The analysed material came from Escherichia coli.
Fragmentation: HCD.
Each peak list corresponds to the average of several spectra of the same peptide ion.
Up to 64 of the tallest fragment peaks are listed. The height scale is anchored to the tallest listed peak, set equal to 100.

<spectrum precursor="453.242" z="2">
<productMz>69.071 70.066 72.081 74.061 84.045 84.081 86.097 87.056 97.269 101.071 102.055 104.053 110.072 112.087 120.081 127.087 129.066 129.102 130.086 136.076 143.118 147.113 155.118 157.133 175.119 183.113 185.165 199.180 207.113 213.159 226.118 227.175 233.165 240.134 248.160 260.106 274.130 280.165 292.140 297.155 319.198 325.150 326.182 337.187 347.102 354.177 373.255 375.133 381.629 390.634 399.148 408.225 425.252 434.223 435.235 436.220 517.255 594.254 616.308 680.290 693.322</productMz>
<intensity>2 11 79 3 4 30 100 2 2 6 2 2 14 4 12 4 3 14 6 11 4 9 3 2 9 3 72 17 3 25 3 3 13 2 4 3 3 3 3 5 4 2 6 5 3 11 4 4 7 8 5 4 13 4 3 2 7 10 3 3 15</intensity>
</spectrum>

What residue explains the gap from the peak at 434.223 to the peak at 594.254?
Between the peaks lies a gap of 160.031, matching cysteine (C) with carbamidomethylation, for which the residue mass is 160.031.

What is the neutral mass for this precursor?
Take the m/z, subtract 1.00728, multiply what remains by 2, and you get 904.469 Da.

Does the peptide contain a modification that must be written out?
Yes, list carbamidomethylation on C4.

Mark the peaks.
147.113 y1, 248.160 y2, 319.198 y3, 434.223 y4, 594.254 y5, 693.322 y6, 213.159 b2, 129.102 y1-H2O, 130.086 y1-NH3, 185.165 a2, 260.106 internal VC(cam), 347.102 internal C(cam)DA, 375.133 internal VC(cam)D, 72.081 imm(V), 74.061 imm(T), 84.081 imm(K-NH3), 86.097 imm(L/I)

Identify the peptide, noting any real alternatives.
{"VLVC(cam)DATK": 0.99}